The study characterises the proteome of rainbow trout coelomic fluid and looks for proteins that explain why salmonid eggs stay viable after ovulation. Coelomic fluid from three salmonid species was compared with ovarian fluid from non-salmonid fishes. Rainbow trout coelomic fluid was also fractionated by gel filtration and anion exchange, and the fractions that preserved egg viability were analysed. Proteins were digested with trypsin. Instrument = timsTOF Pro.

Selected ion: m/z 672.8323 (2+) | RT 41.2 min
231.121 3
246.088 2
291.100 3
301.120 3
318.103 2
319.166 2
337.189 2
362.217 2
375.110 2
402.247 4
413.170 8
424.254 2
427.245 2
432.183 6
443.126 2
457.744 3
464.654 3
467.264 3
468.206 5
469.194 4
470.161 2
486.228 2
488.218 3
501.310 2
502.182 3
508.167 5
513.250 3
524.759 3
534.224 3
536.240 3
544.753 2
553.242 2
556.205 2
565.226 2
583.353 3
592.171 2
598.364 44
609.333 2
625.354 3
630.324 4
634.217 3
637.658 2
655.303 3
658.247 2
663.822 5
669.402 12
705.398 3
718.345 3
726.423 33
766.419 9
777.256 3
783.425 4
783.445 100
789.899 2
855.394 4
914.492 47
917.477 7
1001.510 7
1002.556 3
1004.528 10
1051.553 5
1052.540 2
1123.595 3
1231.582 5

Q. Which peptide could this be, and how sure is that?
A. LDDSMGGAPVQVR - almost certain

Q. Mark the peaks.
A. 246.088 is internal-MGG, 402.247 is y(3), 413.170 is b(4)-H2O, 424.254 is internal-PVQV, 457.744 is y(9)^2, 501.310 is y(4), 598.364 is y(5), 658.247 is b(7)-H2O, 663.822 is precursor-H2O^2, 669.402 is y(6), 726.423 is y(7), 766.419 is y(8)-NH3, 783.445 is y(8), 914.492 is y(9), 1001.510 is y(10), 1231.582 is y(12)

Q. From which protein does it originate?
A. Macrophage-capping protein (scinlb, A0A6P6JQ07, Carassius auratus), residues 457 to 469; it is shared, with other genes numbering 68.

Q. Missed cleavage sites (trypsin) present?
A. No missed sites.

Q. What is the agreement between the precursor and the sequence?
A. m/z calculated: 672.8325. Resulting error: -0.2 ppm.